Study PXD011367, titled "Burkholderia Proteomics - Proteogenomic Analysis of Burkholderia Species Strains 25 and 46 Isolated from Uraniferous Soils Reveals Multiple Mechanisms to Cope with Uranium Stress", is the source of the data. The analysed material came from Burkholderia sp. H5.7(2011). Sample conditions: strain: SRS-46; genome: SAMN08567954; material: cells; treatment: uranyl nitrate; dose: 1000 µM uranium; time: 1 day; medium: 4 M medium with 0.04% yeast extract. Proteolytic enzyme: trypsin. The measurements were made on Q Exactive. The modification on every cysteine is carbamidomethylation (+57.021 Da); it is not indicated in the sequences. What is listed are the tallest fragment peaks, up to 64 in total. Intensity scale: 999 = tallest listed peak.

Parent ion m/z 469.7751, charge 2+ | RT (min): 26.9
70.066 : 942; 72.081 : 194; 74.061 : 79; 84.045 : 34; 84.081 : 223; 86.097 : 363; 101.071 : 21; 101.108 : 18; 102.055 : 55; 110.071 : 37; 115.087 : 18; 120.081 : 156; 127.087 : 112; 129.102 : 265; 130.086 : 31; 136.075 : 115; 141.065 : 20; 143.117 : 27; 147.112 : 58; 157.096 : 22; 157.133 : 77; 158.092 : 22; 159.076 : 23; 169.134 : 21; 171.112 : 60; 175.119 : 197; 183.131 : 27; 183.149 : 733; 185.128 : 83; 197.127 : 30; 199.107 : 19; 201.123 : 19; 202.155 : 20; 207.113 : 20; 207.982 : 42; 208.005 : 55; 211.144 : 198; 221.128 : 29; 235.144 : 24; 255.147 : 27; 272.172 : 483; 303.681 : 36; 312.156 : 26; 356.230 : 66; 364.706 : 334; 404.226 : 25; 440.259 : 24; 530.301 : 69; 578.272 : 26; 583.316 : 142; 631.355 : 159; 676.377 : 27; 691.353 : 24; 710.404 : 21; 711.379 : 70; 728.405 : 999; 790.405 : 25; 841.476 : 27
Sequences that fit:
- PLPTNQLR 98%
Formula: C41H71N13O12 | Explained intensity: 61% | Bonds covered: 5 of 7 | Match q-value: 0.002 | Measured neutral mass: 937.536 Da
Peak assignments: 70.07 (immonium P), 74.06 (immonium T), 84.05 (immonium Q-NH3), 86.10 (immonium L/I), 101.07 (immonium Q), 158.09 (y1-NH3), 171.11 (int. PT-CO), 175.12 (y1), 183.15 (a2), 199.11 (int. PT), 211.14 (b2), 364.71 (y6^2+), 530.30 (y4), 631.36 (y5), 710.40 (y6-H2O), 711.38 (y6-NH3), 728.41 (y6), 841.48 (y7)